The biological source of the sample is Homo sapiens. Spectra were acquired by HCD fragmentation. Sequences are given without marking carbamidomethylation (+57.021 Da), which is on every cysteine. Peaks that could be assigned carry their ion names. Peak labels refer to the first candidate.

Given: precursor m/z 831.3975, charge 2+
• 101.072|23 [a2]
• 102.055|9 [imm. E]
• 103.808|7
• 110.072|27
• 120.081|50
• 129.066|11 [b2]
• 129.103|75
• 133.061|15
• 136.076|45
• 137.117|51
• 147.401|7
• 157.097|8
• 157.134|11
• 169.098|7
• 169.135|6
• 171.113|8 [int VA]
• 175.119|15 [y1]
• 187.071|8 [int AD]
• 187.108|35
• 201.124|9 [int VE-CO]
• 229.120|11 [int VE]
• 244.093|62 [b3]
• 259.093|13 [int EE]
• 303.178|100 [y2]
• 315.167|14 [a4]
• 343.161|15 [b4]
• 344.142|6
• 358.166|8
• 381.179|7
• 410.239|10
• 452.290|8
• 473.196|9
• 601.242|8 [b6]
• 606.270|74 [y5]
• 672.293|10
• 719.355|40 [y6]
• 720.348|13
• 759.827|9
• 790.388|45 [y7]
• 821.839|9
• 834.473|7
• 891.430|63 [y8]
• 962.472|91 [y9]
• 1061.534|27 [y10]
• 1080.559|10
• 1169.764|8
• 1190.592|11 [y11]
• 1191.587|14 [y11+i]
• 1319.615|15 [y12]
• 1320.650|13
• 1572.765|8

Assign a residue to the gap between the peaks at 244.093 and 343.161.
A gap of 99.068 fits valine (V), residue mass 99.068.

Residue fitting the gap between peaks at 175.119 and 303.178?
Between the peaks lies a gap of 128.059, matching glutamine (Q), for which the residue mass is 128.059.

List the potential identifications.
1. GADVEEVATAIGMDQR - almost certain, 99%